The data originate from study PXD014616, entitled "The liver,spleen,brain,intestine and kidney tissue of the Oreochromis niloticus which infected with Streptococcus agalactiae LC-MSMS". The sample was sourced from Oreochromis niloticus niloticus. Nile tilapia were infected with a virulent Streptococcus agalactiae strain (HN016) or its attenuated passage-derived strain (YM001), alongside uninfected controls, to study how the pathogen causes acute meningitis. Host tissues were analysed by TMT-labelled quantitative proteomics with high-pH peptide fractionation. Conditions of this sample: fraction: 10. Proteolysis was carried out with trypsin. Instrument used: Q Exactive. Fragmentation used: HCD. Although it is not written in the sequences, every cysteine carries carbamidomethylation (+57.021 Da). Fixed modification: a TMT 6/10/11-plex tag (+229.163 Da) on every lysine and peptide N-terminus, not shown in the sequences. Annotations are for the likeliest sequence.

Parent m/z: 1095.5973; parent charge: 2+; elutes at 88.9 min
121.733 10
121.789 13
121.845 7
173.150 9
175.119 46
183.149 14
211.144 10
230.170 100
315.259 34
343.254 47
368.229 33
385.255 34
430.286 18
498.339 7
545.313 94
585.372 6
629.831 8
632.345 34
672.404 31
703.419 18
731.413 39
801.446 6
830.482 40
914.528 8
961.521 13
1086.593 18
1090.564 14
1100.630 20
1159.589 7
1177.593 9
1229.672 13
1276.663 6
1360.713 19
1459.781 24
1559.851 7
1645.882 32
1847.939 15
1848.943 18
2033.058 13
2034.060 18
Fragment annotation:
| m/z | ion |
|---|---|
| 175.119 | y1 +R |
| 385.255 | y3 +PI |
| 498.339 | y4 +I |
| 585.372 | y5 +S |
| 672.404 | y6 +S |
| 801.446 | y7 +E |
| 914.528 | y8 +L |
| 1100.630 | y10 +SV |
| 1229.672 | y11 +E |
| 1360.713 | y12 +M |
| 1459.781 | y13 +V |
| 1645.882 | y15 +SV |
| 1847.939 | y17 +SD |
| 343.254 | b1 +L |
| 430.286 | b2 +S |
| 545.313 | b3 +D |
| 632.345 | b4 +S |
| 731.413 | b5 +V |
| 830.482 | b6 +V |
| 961.521 | b7 +M |
| 1090.564 | b8 +E |
| 1177.593 | b9 +S |
| 1276.663 | b10 +V |
| 368.229 | y3-NH3 |
| 1159.589 | b9-H2O |
| 315.259 | a1 |
| 703.419 | a5 |
| 1086.593 | precursor-H2O++ |
| 183.149 | internal IP-CO |
| 211.144 | internal IP |
| 230.170 | whole tag |
| 1848.943 | y17 isotope |
Possible sequences:
#1 LSDSVVMESVLESSIPIR, probability 99%
Theoretical neutral mass: 2189.1816 Da
Error: -0.7 ppm
Intensity explained: 91%
Backbone bonds with an ion: 16 of 17
Source protein: Anion exchange protein (SLC4A1, I3IWJ6)
Protein's organism: Oreochromis niloticus
Precursor neutral mass: 2189.180 Da